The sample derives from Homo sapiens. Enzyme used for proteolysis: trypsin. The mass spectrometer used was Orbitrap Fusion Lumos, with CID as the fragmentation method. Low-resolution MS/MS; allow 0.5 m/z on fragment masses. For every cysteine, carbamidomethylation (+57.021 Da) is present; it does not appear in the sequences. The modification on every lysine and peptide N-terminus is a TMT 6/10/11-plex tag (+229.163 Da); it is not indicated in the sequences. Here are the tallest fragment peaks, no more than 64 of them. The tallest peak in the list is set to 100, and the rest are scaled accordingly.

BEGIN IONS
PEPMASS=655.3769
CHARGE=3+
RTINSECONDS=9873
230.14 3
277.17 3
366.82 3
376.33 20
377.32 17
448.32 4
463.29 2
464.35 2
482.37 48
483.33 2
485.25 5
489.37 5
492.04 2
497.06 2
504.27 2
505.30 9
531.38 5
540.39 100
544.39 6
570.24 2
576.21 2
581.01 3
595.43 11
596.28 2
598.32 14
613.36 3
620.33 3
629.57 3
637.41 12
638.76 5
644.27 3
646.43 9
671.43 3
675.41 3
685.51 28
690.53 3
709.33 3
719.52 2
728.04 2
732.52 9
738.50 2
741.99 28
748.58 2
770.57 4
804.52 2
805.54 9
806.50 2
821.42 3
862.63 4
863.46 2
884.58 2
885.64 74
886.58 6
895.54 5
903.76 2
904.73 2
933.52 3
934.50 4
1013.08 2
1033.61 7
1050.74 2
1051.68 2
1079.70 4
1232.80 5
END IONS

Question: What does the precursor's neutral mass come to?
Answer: From (m/z − 1.00728) × 3 we get 1963.109 Da.

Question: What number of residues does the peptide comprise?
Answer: Peptide length = 15 residues.

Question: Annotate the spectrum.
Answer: y9 2+ = 540.39; b6 = 885.64; y4 = 482.37; b10 2+ = 685.51; b11 2+ = 741.99; y10 2+ = 598.32; y5 = 595.43; y6 = 732.52; b3 = 544.39; b9 = 1232.80; y9-H2O 2+ = 531.38; y9 = 1079.70; y7 2+ = 448.32; b5 = 770.57; y6 2+ = 366.82; y4 isotope = 483.33; y5 isotope = 596.28

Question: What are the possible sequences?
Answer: VTNILDPSYHIPPLR
Probability correct: 99%

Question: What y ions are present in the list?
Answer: y4, y5, y6, y7, y9 and y10.

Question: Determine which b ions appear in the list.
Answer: b3, b5, b6, b9, b10 and b11.